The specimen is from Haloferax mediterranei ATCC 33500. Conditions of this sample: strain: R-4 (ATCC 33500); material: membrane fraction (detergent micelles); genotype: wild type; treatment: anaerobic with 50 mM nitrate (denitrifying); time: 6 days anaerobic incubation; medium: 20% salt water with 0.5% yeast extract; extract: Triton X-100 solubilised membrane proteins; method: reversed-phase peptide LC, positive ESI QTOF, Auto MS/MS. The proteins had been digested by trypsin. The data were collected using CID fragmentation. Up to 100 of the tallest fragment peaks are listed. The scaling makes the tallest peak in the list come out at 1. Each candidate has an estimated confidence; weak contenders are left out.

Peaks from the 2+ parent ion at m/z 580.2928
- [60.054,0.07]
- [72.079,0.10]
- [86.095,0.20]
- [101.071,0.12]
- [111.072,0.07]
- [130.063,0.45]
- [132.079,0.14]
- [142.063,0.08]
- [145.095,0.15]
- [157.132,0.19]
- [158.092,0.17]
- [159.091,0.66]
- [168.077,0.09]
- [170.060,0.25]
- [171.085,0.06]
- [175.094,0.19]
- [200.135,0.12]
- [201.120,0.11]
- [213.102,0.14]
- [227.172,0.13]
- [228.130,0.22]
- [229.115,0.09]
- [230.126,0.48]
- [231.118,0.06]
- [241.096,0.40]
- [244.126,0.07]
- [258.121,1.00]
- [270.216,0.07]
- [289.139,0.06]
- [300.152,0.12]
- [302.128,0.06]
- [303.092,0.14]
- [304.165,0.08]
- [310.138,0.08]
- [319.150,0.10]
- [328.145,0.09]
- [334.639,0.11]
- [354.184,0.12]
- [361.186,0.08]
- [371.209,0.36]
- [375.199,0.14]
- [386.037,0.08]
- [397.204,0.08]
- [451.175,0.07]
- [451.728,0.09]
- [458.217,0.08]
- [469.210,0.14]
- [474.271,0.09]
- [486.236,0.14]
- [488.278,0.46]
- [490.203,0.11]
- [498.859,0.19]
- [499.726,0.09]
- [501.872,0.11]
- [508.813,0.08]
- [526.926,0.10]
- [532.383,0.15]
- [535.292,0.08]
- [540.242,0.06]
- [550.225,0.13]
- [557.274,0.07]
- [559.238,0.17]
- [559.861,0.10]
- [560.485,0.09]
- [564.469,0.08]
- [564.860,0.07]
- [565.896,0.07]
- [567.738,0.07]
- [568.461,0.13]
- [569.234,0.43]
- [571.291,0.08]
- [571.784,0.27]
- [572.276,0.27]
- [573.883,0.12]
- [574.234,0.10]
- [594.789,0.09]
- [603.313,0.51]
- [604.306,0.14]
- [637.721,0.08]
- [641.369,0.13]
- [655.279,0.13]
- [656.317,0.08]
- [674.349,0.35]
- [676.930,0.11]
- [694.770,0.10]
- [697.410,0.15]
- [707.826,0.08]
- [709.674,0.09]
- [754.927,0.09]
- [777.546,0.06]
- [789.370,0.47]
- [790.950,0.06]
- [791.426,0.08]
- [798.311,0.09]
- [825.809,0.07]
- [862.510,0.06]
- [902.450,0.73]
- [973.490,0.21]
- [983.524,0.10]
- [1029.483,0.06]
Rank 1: WALDADLAER (prob. 99%)
Formula: C51H78N14O17 | Monoisotopic mass: 1158.5669 Da | Explained intensity: 40% | Backbone bonds with an ion: 8 of 9 | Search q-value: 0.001 | Protein: A-type ATP synthase subunit A (atpA, I3R1D1) | Location: 417-426 | Measured neutral mass: 1158.571 Da | Cleavage: one end was not made by the enzyme
Ions assigned: 86.095 -> immonium L/I | 158.092 -> y1-NH3+ | 159.091 -> immonium W | 230.126 -> a2+ | 258.121 -> b2+ | 304.165 -> y2+ | 371.209 -> b3+ | 375.199 -> y3+ | 451.728 -> y8++ | 486.236 -> b4+ | 488.278 -> y4+ | 557.274 -> b5+ | 571.291 -> precursor-H2O++ | 571.784 -> precursor-NH3++ | 603.313 -> y5+ | 674.349 -> y6+ | 789.370 -> y7+ | 902.450 -> y8+ | 973.490 -> y9+